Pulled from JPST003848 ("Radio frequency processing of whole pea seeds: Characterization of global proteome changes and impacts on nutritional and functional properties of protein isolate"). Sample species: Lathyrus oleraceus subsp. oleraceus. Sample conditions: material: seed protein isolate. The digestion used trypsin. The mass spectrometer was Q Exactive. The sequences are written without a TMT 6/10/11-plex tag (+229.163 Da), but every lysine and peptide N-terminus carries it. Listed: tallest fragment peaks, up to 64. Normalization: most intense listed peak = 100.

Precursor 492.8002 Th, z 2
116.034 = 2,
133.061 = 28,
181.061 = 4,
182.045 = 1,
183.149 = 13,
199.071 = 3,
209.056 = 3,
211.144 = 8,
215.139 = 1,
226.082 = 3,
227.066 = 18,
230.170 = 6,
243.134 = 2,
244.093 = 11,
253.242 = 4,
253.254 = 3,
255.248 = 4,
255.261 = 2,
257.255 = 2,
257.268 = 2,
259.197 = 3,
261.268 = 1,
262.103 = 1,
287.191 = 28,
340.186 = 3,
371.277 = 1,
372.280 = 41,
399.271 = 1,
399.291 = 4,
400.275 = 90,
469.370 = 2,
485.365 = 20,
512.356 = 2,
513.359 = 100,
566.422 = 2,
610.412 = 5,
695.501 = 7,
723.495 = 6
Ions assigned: y1 (133.061); y2 (262.103); b1 (287.191); b2 (400.275); b3 (513.359); b4 (610.412); b5 (723.495); y1-NH3 (116.034); y2-H2O (244.093); a1 (259.197); a2 (372.280); a3 (485.365); a5 (695.501); internal-IP-CO (183.149); internal-IP (211.144); internal-LE-CO (215.139); internal-LE (243.134); internal-PLE (340.186); cleaved tag (230.170)
Assignment: GIIPLEN (prob. 0.99)
Theoretical neutral mass: 983.5854 Da; Error: +0.4 ppm; Cleavages seen: 6 of 6; Neutral mass: 983.586 Da